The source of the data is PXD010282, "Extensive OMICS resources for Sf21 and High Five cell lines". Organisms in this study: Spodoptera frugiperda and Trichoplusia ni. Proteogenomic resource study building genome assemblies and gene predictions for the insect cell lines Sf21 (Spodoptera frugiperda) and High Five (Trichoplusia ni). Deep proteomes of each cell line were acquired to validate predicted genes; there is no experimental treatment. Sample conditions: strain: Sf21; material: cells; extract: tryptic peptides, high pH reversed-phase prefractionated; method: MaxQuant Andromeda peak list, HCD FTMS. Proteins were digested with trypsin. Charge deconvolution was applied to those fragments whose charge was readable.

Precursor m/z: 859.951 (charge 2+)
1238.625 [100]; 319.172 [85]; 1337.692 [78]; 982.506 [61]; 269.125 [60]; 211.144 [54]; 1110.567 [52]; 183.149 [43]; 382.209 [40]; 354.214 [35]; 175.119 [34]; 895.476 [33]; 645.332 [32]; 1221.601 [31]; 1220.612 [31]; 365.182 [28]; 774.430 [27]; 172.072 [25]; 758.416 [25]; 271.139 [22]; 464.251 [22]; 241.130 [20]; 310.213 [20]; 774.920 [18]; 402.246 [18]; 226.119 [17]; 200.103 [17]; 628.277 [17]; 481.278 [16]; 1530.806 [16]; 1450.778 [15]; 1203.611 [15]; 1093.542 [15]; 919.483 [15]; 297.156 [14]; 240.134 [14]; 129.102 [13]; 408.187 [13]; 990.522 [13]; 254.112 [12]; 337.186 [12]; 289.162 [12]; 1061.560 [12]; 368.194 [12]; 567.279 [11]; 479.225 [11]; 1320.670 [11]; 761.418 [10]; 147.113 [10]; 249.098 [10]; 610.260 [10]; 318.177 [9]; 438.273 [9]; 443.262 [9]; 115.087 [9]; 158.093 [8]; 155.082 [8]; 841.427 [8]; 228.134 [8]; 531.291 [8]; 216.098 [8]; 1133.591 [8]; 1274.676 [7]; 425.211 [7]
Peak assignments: 158.093 (y1-NH3+), 172.072 (b2+), 175.119 (y1+), 183.149 (internal PL-CO), 211.144 (internal PL), 216.098 (internal QS), 228.134 (internal VQ), 241.130 (a3+), 269.125 (b3+), 289.162 (y2+), 310.213 (internal PLV), 354.214 (a4+), 365.182 (b4-NH3+), 382.209 (b4+), 402.246 (y3+), 438.273 (internal PLVQ), 464.251 (b5-NH3+), 481.278 (b5+), 531.291 (y4+), 645.332 (y5+), 758.416 (y6+), 895.476 (y7+), 982.506 (y8+), 1093.542 (y9-NH3+), 1110.567 (y9+), 1220.612 (y10-H2O+), 1221.601 (y10-NH3+), 1238.625 (y10+), 1320.670 (y11-NH3+), 1337.692 (y11+), 1450.778 (y12+), 1530.806 (y13-NH3+)
First choice: GNPLVQQSHINELNR
P(correct): 99%
Modified residues: none | Matched intensity: 67% | Bonds covered: 13 of 14 | From protein: DNA-directed RNA polymerase subunit beta (LOC118266689, A0A2H1VAK1) | Organism: Spodoptera frugiperda | Measured neutral mass: 1717.887 Da